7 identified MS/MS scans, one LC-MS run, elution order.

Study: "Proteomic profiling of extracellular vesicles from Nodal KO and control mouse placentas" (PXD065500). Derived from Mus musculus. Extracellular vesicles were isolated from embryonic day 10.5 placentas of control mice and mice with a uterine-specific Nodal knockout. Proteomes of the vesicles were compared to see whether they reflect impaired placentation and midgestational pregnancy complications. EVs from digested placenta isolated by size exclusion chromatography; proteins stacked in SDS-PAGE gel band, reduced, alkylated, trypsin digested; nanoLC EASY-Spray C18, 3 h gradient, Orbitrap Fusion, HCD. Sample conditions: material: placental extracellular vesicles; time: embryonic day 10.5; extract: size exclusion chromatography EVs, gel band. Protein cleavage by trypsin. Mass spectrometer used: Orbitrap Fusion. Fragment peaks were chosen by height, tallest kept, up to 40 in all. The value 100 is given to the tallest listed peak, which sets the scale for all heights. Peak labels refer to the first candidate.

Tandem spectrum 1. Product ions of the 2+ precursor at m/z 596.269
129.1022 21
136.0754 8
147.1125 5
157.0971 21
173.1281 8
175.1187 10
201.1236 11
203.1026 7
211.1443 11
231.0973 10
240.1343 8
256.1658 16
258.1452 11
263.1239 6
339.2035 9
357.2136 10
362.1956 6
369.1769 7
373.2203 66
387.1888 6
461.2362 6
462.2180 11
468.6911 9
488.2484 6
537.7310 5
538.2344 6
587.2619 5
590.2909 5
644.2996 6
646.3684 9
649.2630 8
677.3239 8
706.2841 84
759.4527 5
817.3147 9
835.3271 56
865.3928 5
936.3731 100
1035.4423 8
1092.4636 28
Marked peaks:
y1: 175.1187
y3: 373.2203
y4: 488.2484
y5: 649.2630
y6: 706.2841
y7: 835.3271
y8: 936.3731
y8++: 468.6911
y9: 1035.4423
y10: 1092.4636
b2: 157.0971
b3: 256.1658
b4: 357.2136
y7-H2O: 817.3147
y10-H2O++: 537.7310
b4-H2O: 339.2035
a2: 129.1022
precursor-H2O++: 587.2619
internal-VT-CO: 173.1281
internal-VT: 201.1236
internal-TE-CO: 203.1026
internal-TE: 231.0973
internal-GVT-H2O: 240.1343
internal-GVT: 258.1452
internal-GVTE: 387.1888
y10-H2O++ iso1: 538.2344
Plausible peptides:
1. VGVTEGC[+58.0055]DPTR (0.90)
Neutral mass: 1190.523 Da
Likely interfering peptide: IPAHQVLYSTSGGNASGK (3+, m/z 596.31): y1 147.1125, b2 211.1443, y7 590.2909, b6 646.3684, y8 677.3239, b7 759.4527, y10 865.3928

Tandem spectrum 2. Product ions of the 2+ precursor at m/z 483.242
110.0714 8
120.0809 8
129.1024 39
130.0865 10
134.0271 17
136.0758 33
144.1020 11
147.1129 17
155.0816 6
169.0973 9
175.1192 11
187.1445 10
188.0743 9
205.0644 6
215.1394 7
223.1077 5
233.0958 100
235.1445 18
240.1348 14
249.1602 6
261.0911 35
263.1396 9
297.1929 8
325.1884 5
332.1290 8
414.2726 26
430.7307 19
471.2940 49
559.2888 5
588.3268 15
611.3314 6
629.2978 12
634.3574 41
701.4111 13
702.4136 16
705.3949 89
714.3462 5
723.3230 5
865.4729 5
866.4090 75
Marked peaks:
y1: 147.1129
y4: 414.2726
y5: 471.2940
y6: 634.3574
y7: 705.3949
y8: 866.4090
b2: 261.0911
b3: 332.1290
y1-H2O: 129.1024
y1-NH3: 130.0865
a2: 233.0958
internal-GP: 155.0816
internal-GPGL: 325.1884
imm(Y): 136.0758
Plausible peptides:
1. VC[+58.0055]AYGPGLK (0.90)
Neutral mass: 964.469 Da

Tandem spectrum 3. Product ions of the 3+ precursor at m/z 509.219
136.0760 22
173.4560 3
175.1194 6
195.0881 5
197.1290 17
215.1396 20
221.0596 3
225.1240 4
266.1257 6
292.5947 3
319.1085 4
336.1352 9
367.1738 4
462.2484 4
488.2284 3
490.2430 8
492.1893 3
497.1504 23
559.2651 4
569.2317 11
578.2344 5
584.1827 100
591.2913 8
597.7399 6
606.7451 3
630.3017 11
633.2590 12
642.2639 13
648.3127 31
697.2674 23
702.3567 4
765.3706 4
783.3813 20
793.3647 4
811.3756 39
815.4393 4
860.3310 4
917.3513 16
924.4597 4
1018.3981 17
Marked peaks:
y1: 175.1194
y2: 336.1352
y3: 497.1504
y4: 584.1827
y4++: 292.5947
y5: 697.2674
y6: 860.3310
y7: 917.3513
y8: 1018.3981
y9++: 578.2344
y10++: 606.7451
y11++: 642.2639
y2-NH3: 319.1085
y9-H2O++: 569.2317
y10-H2O++: 597.7399
y11-H2O++: 633.2590
b2-H2O: 225.1240
b5-H2O: 490.2430
b6-H2O: 591.2913
b7-H2O: 648.3127
b8-H2O: 811.3756
b9-H2O: 924.4597
a2: 215.1396
internal-GH: 195.0881
internal-AGH: 266.1257
internal-AGHT: 367.1738
imm(Y): 136.0760
Plausible peptides:
1. ELAGHTGYLSC[+58.0055]C[+58.0055]R (0.90)
Neutral mass: 1524.635 Da

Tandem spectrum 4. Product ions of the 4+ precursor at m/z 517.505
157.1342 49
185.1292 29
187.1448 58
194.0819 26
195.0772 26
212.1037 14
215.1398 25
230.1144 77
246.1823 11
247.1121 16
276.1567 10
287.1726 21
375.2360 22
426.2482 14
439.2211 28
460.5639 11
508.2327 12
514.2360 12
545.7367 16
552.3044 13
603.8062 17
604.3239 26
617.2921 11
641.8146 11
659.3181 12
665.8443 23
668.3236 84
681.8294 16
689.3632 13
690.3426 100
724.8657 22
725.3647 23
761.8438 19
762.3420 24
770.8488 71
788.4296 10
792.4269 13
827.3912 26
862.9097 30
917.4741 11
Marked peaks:
y2: 276.1567
y3: 439.2211
y4: 552.3044
y5: 689.3632
y6: 788.4296
y7: 917.4741
y10++: 641.8146
y11++: 690.3426
y11+++: 460.5639
y12++: 770.8488
y12+++: 514.2360
y13++: 827.3912
y14++: 862.9097
b2: 230.1144
y11-NH3++: 681.8294
y12-H2O++: 761.8438
y12-NH3++: 762.3420
b2-H2O: 212.1037
internal-IA-CO: 157.1342
internal-IA: 185.1292
Plausible peptides:
1. TQIAIC[+58.0055]PNNHEVHIYEK (0.90)
Neutral mass: 2065.991 Da

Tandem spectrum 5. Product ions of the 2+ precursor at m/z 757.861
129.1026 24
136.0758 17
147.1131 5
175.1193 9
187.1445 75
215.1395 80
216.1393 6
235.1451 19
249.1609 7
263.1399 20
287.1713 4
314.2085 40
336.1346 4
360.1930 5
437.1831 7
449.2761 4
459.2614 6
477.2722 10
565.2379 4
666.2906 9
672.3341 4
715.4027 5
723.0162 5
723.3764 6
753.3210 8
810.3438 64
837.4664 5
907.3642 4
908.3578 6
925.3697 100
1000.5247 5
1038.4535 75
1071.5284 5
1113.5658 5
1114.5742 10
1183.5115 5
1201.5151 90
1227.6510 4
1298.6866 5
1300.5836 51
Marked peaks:
y1: 175.1193
y2: 336.1346
y3: 437.1831
y4: 565.2379
y5: 666.2906
y6: 753.3210
y7: 810.3438
y8: 925.3697
y9: 1038.4535
y10: 1201.5151
y11: 1300.5836
b2: 215.1395
b3: 314.2085
b4: 477.2722
y8-H2O: 907.3642
y10-H2O: 1183.5115
b4-H2O: 459.2614
a2: 187.1445
a4: 449.2761
internal-VY-CO: 235.1451
internal-VY: 263.1399
imm(Y): 136.0758
b2 iso1: 216.1393
Plausible peptides:
1. TIVYLDGSTQTC[+58.0055]R (0.90)
Neutral mass: 1513.707 Da

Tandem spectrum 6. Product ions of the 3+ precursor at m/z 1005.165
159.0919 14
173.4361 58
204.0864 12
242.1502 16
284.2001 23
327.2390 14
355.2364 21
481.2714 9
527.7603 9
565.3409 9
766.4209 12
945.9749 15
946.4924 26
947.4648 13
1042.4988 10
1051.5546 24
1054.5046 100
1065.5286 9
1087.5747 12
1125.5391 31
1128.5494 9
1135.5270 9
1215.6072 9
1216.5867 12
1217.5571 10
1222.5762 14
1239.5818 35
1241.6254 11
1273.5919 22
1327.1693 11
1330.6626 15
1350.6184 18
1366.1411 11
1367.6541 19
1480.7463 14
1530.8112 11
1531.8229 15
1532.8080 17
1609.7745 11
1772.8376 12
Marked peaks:
y9: 1054.5046
y9++: 527.7603
y10: 1125.5391
y11: 1239.5818
y12: 1367.6541
y13: 1480.7463
y14: 1609.7745
y15: 1772.8376
y20++: 1216.5867
y21++: 1273.5919
b3: 284.2001
b4: 355.2364
y11-NH3: 1222.5762
y12-NH3: 1350.6184
b6-NH3: 565.3409
a4: 327.2390
internal-IQ: 242.1502
Plausible peptides:
1. LGLALNYSVFYYEIQNAPEQAC[+58.0055]HLAK (0.90)
Neutral mass: 3012.473 Da

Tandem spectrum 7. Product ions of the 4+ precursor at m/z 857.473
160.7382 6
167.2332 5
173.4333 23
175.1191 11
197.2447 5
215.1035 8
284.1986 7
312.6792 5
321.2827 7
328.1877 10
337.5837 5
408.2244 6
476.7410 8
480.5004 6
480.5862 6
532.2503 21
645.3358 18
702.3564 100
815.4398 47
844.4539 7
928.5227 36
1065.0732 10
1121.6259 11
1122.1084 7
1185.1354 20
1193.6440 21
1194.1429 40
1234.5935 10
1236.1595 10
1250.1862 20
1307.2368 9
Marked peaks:
y1: 175.1191
y4: 532.2503
y5: 645.3358
y6: 702.3564
y7: 815.4398
y7++: 408.2244
y8: 928.5227
b2: 215.1035
b3: 328.1877
b20++: 1065.0732
b21++: 1121.6259
b23++: 1193.6440
b24++: 1250.1862
b23-NH3++: 1185.1354
internal-GII: 284.1986
b23++ iso1: 1194.1429
Plausible peptides:
1. VDLVEAAEAHAQKLNQLAINLSGIILGINQDR (0.90)
Modifications: none
Share of listed intensity explained: 76%
Bond coverage: 11 of 31
Neutral mass: 3425.863 Da